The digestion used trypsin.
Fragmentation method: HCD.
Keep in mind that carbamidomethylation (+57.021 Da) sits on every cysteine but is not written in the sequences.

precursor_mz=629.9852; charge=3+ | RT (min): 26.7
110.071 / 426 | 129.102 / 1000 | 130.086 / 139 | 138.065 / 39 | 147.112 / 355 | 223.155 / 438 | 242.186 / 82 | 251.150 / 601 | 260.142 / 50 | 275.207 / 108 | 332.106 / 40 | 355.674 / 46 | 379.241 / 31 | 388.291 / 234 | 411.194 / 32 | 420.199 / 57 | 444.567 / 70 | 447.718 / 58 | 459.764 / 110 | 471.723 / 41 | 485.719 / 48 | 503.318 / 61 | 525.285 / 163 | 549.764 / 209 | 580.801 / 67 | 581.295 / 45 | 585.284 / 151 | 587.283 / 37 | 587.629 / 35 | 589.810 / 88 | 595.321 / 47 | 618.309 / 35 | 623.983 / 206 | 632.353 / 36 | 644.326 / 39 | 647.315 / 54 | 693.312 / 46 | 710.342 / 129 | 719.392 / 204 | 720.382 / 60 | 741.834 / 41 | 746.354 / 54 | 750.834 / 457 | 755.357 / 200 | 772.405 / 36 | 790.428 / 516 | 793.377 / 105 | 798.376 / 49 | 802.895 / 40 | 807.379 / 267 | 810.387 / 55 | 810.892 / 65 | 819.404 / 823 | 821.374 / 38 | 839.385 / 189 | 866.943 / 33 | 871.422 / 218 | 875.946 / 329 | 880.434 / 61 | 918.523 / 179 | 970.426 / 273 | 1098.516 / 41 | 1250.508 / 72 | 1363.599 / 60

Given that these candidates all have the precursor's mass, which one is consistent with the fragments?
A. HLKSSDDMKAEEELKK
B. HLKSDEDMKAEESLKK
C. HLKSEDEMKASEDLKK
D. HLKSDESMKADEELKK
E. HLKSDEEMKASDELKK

Candidate C, HLKSEDEMKASEDLKK. Count the b and y ions that match: 11 for A, 15 for B, 31 for C, 15 for D and 28 for E.

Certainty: 0.99
What each peak is: 147.112 [y(1) +K], 275.207 [y(2) +K], 388.291 [y(3) +L], 503.318 [y(4) +D], 632.353 [y(5) +E], 719.392 [y(6) +S], 790.428 [y(7) +A], 918.523 [y(8) +K], 459.764 [y(8)++], 525.285 [y(9)++ +M], 589.810 [y(10)++ +E], 647.315 [y(11)++ +D], 755.357 [y(13)++ +SE], 819.404 [y(14)++ +K], 875.946 [y(15)++ +L], 251.150 [b(2) +HL], 379.241 [b(3) +K], 595.321 [b(5) +SE], 710.342 [b(6) +D], 355.674 [b(6)++], 839.385 [b(7) +E], 420.199 [b(7)++], 970.426 [b(8) +M], 485.719 [b(8)++], 1098.516 [b(9) +K], 549.764 [b(9)++], 585.284 [b(10)++ +A], 693.312 [b(12)++ +SE], 750.834 [b(13)++ +D], 807.379 [b(14)++ +L], 871.422 [b(15)++ +K], 129.102 [y(1)-H2O], 130.086 [y(1)-NH3], 580.801 [y(10)-H2O++], 581.295 [y(10)-NH3++], 746.354 [y(13)-H2O++], 810.892 [y(14)-NH3++], 866.943 [y(15)-H2O++], 821.374 [b(7)-H2O], 411.194 [b(7)-H2O++], 741.834 [b(13)-H2O++], 798.376 [b(14)-H2O++], 223.155 [a(2)], 623.983 [precursor-H2O+++], 242.186 [internal LK], 260.142 [internal MK], 332.106 [internal SED], 110.071 [H immonium]